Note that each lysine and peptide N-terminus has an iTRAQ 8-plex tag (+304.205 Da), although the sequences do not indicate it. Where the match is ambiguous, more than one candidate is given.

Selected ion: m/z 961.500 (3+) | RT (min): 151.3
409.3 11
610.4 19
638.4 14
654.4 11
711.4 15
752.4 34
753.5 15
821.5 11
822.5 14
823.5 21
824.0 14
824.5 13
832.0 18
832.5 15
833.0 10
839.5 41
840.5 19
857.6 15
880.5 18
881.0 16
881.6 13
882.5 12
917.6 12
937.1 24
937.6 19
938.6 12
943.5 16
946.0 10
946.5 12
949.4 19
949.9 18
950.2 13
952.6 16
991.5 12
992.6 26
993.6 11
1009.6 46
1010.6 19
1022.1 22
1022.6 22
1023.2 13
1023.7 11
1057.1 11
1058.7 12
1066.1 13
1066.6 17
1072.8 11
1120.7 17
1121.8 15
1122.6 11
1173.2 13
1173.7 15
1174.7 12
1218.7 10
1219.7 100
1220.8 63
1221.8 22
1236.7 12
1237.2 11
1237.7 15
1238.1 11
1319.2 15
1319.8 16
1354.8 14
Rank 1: ELGAFGLQ[Deamidated]VPSELGGLGLSNTQYAR (confidence 0.35)
Observed mass: 2881.478 Da
Peak labels: 409.3 = y3, 638.4 = y5, 752.4 = y6, 753.5 = y6 13C, 821.5 = y7-H2O, 822.5 = b5, 824.0 = b13^2, 832.0 = y16^2, 839.5 = y7, 840.5 = y7 13C, 881.0 = b15^2, 946.0 = y18^2, 952.6 = y8, 991.5 = y9-H2O, 992.6 = b7, 993.6 = b7 13C, 1009.6 = y9, 1010.6 = y9 13C, 1057.1 = b19-H2O^2, 1066.1 = b19^2, 1173.7 = b21^2, 1236.7 = y12, 1237.7 = b22^2, 1319.2 = b23^2, 1354.8 = b24^2

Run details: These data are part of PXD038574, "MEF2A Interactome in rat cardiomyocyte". The analysed material came from Rattus norvegicus. Recorded for this sample: strain: Sprague Dawley; material: primary neonatal cardiomyocytes; treatment: anti-Flag immunoprecipitation; medium: DMEM/F12 with 10% fetal bovine serum; mixed conditions: 3 Flag-MEF2A transfected and 3 non-transfected control IPs. Proteolysis: trypsin. These are CID spectra acquired on Orbitrap Fusion. Fragments were measured at unit resolution, so match them within 0.5 m/z.